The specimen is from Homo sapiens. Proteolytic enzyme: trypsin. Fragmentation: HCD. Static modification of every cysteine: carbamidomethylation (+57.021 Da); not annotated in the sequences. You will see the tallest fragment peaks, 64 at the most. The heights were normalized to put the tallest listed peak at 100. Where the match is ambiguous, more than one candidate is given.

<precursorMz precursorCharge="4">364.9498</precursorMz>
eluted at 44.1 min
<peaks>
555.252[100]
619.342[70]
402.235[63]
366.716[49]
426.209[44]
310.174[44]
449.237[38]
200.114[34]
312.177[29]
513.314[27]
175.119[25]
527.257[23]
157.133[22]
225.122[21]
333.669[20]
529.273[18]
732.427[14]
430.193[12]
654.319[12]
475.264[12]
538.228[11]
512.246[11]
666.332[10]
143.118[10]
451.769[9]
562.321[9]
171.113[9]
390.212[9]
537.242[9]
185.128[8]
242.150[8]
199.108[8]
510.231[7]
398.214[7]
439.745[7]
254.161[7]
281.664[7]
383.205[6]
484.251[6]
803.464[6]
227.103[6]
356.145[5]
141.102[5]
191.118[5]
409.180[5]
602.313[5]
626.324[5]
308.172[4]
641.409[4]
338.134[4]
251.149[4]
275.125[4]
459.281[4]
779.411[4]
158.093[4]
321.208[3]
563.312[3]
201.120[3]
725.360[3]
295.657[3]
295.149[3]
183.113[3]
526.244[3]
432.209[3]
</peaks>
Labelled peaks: 175.12 -> y1 +R | 312.18 -> y2 +H | 449.24 -> y3 +H | 225.12 -> y3^2 | 562.32 -> y4 +L | 281.66 -> y4^2 | 619.34 -> y5 +G | 310.17 -> y5^2 | 732.43 -> y6 +L | 366.72 -> y6^2 | 803.46 -> y7 +A | 402.24 -> y7^2 | 451.77 -> y8^2 +V | 200.11 -> b1 +[+43.0058]-R | 426.21 -> b3 +PE | 555.25 -> b4 +E | 654.32 -> b5 +V | 725.36 -> b6 +A | 158.09 -> y1-17 | 295.15 -> y2-17 | 432.21 -> y3-17 | 602.31 -> y5-17 | 409.18 -> b3-17 | 537.24 -> b4-18 | 538.23 -> b4-17 | 398.21 -> a3 | 527.26 -> a4 | 626.32 -> a5 | 143.12 -> internal VA-28 | 157.13 -> internal AL-28 | 171.11 -> internal VA | 185.13 -> internal AL | 199.11 -> internal PE-28 | 227.10 -> internal PE | 242.15 -> internal ALG | 251.15 -> internal LH | 275.13 -> internal HH | 308.17 -> internal GLH | 338.13 -> internal PEE-18 | 356.15 -> internal PEE
Best candidate: [+43.0058]-RPEEVALGLHHR [very strong]
Mods: carbamylation on the N-terminus; Precursor error: +0.4 ppm; Matched intensity: 79%; Bonds covered: 10 of 11; Species: Homo sapiens; Precursor neutral mass: 1455.770 Da